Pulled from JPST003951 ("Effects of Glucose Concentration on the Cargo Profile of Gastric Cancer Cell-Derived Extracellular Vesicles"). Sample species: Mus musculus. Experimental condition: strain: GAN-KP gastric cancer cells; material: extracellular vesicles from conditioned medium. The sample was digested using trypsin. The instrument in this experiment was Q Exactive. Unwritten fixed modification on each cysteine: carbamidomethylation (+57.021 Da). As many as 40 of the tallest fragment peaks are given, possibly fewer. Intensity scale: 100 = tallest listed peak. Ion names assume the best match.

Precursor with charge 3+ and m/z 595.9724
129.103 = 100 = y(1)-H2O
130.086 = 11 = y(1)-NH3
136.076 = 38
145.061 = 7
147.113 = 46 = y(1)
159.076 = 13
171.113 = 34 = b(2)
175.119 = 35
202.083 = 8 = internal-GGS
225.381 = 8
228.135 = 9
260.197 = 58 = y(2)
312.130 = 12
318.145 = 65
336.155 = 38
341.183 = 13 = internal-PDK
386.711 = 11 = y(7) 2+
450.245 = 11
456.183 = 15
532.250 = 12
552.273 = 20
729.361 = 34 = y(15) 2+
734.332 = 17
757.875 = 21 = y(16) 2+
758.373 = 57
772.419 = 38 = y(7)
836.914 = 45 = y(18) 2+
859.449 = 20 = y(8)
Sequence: LGTGGGGSPDKSPSAQELK (prob. 0.90)
PTMs: none; Calculated mass: 1784.8905 Da; Share of listed intensity explained: 55%; Backbone bonds with an ion: 8 of 18; Protein: E3 ubiquitin-protein ligase CHIP (Stub1, Q9WUD1); Neutral mass: 1784.895 Da; Residues the ladder does not order: G5-K11, P13-E17